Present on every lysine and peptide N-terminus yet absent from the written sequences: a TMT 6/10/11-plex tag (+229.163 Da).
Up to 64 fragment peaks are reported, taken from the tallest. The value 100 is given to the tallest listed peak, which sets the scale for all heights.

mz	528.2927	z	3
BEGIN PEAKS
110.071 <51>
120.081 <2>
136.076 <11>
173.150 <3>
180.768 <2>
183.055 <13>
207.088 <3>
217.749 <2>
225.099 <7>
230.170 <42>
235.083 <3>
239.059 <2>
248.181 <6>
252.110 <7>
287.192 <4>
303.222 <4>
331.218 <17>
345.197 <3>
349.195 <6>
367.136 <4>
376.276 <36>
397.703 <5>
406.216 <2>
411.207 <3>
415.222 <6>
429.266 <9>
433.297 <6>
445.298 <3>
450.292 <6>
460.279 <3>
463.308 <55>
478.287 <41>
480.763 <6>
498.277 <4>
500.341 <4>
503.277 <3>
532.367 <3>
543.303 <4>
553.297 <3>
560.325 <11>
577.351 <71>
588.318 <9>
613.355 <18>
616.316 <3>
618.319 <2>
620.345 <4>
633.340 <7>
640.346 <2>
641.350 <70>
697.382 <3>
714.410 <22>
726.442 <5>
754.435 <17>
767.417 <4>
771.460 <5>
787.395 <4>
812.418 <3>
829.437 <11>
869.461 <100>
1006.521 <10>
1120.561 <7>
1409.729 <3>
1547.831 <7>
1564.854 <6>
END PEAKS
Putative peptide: TFYIDHNSK
Match confidence: almost certain
Other contenders: none
PTMs: only the fixed ones | Molecular formula: C67[13C]8H113N15[15N]2O20 | Error: +0.4 ppm | Intensity explained: 81% | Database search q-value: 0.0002 | Observed mass: 1581.856 Da
Fragment matches: 376.276 is y1 | 463.308 is y2 | 577.351 is y3 | 714.410 is y4 | 829.437 is y5 | 415.222 is y5^2+ | 553.297 is y7^2+ | 331.218 is b1 | 478.287 is b2 | 641.350 is b3 | 754.435 is b4 | 869.461 is b5 | 1006.521 is b6 | 1120.561 is b7 | 445.298 is y2-H2O | 560.325 is y3-NH3 | 697.382 is y4-NH3 | 349.195 is y4-NH3^2+ | 812.418 is y5-NH3 | 406.216 is y5-H2O^2+ | 618.319 is y8-NH3^2+ | 460.279 is b2-H2O | 303.222 is a1 | 450.292 is a2 | 613.355 is a3 | 726.442 is a4 | 252.110 is int(HN) | 367.136 is int(DHN) | 110.071 is imm H | 120.081 is imm F | 136.076 is imm Y | 230.170 is cleaved tag

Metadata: This sample is of Canis lupus familiaris origin. The sample: strain: MDCK-II. The digest was prepared with trypsin. Spectra were acquired on Orbitrap Fusion Lumos.